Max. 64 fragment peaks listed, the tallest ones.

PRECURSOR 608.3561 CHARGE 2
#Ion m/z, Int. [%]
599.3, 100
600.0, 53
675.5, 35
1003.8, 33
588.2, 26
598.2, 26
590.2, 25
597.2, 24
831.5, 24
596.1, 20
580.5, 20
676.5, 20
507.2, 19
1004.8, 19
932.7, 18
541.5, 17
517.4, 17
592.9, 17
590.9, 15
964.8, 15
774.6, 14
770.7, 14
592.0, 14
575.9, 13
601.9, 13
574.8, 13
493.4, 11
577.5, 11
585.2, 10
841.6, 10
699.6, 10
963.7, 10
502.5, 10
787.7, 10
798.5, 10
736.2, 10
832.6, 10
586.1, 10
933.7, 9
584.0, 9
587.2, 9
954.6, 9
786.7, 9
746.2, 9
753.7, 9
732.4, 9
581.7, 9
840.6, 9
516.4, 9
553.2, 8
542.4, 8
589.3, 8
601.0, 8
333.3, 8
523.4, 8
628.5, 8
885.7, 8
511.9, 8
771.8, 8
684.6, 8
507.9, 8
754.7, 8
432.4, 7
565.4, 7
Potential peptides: {"VLATGVSAALASR": "secure, 99%"}
Elemental formula: C52H94N16O17 | Monoisotopic mass: 1214.6983 Da | Error: -0.5 ppm | Intensity explained: 41% | Bonds covered: 10 of 12
Fragment assignments: y3 333.3 | y11^2+ 502.5 | y5 517.4 | b6-H2O 523.4 | b6 541.5 | b6 isotope 542.4 | precursor-H2O^2+ 599.3 | b7 628.5 | y7 675.5 | y7 isotope 676.5 | b8 699.6 | b9 770.7 | b9 isotope 771.8 | y8 774.6 | y9 831.5 | y9 isotope 832.6 | y10 932.7 | y10 isotope 933.7 | b11 954.6 | y11 1003.8 | y11 isotope 1004.8

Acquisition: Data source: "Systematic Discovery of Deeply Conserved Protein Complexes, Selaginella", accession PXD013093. The biological material was derived from Selaginella moellendorffii. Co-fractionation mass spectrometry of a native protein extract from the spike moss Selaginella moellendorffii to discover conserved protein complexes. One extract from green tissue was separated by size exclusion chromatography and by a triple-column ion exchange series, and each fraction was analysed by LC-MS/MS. Experimental condition: run type: fraction series; material: green tissue; extract: native protein extract, size exclusion chromatography; fraction: SEC fraction 05. The peptides come from proteins digested with trypsin. The instrument used was Orbitrap Fusion Lumos. Fragment m/z values are accurate only to about 0.5.